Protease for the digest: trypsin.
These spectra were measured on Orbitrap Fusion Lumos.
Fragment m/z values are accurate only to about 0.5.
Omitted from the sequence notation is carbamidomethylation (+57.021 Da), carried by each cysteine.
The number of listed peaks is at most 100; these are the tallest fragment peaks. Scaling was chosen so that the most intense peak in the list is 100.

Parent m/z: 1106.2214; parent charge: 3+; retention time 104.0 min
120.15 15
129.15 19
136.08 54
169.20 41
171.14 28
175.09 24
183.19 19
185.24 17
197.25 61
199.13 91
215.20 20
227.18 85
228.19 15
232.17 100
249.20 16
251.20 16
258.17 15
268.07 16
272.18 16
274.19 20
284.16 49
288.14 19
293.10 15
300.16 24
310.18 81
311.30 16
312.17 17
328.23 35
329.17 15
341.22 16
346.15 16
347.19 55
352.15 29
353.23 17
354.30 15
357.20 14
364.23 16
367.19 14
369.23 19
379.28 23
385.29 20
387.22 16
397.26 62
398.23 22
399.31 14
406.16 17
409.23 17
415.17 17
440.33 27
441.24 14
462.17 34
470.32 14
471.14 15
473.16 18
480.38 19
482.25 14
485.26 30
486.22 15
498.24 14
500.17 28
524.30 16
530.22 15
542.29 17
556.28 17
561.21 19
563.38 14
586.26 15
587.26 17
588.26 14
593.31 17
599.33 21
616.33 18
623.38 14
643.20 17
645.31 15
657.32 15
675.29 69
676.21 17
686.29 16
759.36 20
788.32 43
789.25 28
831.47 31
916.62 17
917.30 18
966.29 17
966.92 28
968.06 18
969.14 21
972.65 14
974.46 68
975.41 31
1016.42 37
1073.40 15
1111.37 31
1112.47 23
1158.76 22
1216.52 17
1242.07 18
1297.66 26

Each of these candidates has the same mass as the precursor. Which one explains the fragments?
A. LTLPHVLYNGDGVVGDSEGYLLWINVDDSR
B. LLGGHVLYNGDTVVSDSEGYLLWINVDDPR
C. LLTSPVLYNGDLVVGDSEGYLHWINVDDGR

It is C, LLTSPVLYNGDLVVGDSEGYLHWINVDDGR. Matched b and y ion counts: 7 for A, 9 for B and 17 for C.

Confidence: confident
Peak assignments: y(2) = 232.17, a(2) = 199.13, b(2) = 227.18, b(3)-H2O = 310.18, y(6) = 675.29, y(8) = 974.46, b(4)-H2O = 397.26, y(3) = 347.19, Y immonium = 136.08, y(7) = 788.32, y(18)++ = 1016.42, b(3) = 328.23, y(4) = 462.17, y(9) = 1111.37, y(8) isotope = 975.41, y(17)++ = 966.92, y(7) isotope = 789.25, y(1) = 175.09, y(9) isotope = 1112.47, y(21)++ = 1158.76, b(4)-H2O isotope = 398.23, y(5) = 561.21, y(6) isotope = 676.21, b(6)-H2O = 593.31, b(4) = 415.17, y(9)++ = 556.28, a(4) = 387.22, y(6)-H2O = 657.32